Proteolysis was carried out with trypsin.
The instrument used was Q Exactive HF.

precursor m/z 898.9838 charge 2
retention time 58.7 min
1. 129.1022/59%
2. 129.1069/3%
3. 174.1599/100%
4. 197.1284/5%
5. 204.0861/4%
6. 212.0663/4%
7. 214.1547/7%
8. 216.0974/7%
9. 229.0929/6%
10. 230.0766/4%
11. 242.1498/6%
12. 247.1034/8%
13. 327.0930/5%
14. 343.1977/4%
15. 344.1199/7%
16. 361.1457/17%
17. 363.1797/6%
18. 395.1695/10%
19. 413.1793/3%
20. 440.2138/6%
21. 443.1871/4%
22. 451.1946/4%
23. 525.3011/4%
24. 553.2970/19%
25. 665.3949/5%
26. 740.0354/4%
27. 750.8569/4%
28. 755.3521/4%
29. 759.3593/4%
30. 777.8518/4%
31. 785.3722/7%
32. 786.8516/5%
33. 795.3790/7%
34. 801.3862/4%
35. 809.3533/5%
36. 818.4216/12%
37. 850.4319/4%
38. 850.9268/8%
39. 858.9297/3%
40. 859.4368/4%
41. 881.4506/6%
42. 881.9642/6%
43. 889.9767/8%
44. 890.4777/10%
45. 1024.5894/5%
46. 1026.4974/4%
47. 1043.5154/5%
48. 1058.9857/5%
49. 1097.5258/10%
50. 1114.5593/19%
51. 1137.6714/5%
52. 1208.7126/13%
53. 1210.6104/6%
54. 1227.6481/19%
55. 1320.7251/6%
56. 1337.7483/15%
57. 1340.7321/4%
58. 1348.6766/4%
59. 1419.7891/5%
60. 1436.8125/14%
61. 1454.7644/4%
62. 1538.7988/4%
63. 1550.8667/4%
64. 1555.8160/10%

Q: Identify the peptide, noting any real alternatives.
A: QLTNLIANRIAEVNNN, almost certain

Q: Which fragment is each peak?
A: 214.15 = a2; 216.10 = internal TN; 229.09 = y2-H2O; 230.08 = y2-NH3; 242.15 = b2; 247.10 = y2; 343.20 = b3; 344.12 = y3-NH3; 361.15 = y3; 440.21 = b4-NH3; 443.19 = y4-NH3; 553.30 = b5-NH3; 665.39 = b6-H2O; 889.98 = p-H2O^2+; 890.48 = p-NH3^2+; 1024.59 = b9; 1026.50 = y9-NH3; 1043.52 = y9; 1097.53 = y10-NH3; 1114.56 = y10; 1137.67 = b10; 1208.71 = b11; 1210.61 = y11-NH3; 1227.65 = y11; 1320.73 = b12-NH3; 1337.75 = b12; 1340.73 = y12; 1419.79 = b13-NH3; 1436.81 = b13; 1454.76 = y13; 1538.80 = y14-NH3; 1550.87 = b14; 1555.82 = y14

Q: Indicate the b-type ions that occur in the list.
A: b2, b3, b9, b10, b11, b12, b13 and b14.